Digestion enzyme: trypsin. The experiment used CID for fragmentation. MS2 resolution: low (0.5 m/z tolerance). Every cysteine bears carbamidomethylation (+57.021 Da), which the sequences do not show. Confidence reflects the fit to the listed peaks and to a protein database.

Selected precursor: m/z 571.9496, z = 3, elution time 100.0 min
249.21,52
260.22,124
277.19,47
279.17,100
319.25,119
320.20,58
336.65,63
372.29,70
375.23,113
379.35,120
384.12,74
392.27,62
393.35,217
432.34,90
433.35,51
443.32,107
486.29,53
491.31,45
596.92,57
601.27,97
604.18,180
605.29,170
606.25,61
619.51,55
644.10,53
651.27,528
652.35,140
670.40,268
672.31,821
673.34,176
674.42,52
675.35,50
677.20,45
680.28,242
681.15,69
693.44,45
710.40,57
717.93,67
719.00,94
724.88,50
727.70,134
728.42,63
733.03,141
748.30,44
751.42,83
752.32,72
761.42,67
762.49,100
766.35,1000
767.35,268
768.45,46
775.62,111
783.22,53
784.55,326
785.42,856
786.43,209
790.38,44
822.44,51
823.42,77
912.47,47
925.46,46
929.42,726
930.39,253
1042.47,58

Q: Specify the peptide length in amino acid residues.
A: Peptide length = 15 residues.

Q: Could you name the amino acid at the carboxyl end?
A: Residue: lysine (K).

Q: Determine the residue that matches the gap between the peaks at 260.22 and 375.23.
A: Peak-to-peak difference 115.01; matches aspartate (D), residue mass 115.03.

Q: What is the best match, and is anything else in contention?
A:
1. KNEATGALYDFEDIK, 99%

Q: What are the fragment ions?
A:
  260.22 y2
  336.65 b7 2+
  372.29 b3
  375.23 y3
  393.35 b8 2+
  443.32 b4
  486.29 y4-H2O
  601.27 b6
  651.27 y5
  652.35 y5 isotope
  670.40 b12 2+
  672.31 b7 or y12 2+
  719.00 b13-H2O 2+
  748.30 y6-H2O
  766.35 y6
  767.35 y6 isotope
  784.55 b14 2+
  785.42 b8
  786.43 b8 isotope
  929.42 y7
  930.39 y7 isotope
  1042.47 y8

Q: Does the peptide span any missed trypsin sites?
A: 1, located after K1.

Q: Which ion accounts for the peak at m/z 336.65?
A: m/z 336.65, ion b7 2+, the first 7 residues (KNEATGA), charge 2+.